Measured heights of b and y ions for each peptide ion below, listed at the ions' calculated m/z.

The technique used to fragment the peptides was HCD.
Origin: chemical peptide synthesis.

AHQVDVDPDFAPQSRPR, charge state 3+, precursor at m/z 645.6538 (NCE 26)
<peaks>
175.119  9 [y1];
209.103  44 [b2];
272.172  3 [y2];
337.162  21 [b3];
436.230  3 [b4];
479.764  24 [y8^2];
537.278  5 [y9^2];
585.804  100 [y10^2];
643.318  3 [y11^2];
692.852  12 [y12^2];
750.365  22 [y13^2];
765.353  16 [b7];
799.900  44 [y14^2];
863.929  80 [y15^2];
977.432  3 [b9];
1170.601  3 [y10]
</peaks>

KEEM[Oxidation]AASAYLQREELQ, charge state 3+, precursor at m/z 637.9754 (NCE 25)
<peaks>
147.076  62 [y1];
260.160  12 [y2];
458.248  5 [y7^2];
499.218  3 [b9^2];
674.347  5 [y5];
697.840  4 [b12^2];
762.362  6 [b13^2];
802.405  18 [y6];
826.883  53 [b14^2];
827.891  13 [y14^2];
834.366  18 [b8];
883.425  100 [b15^2];
915.489  8 [y7];
997.430  10 [b9]
</peaks>

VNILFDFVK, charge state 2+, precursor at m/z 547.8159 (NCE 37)
<peaks>
147.113  18 [y1];
214.119  100 [b2];
246.181  19 [y2];
327.203  10 [b3];
393.250  24 [y3];
440.287  1 [b4];
508.277  19 [y4];
655.345  42 [y5];
768.429  34 [y6];
849.451  1 [b7];
881.513  15 [y7];
995.556  8 [y8]
</peaks>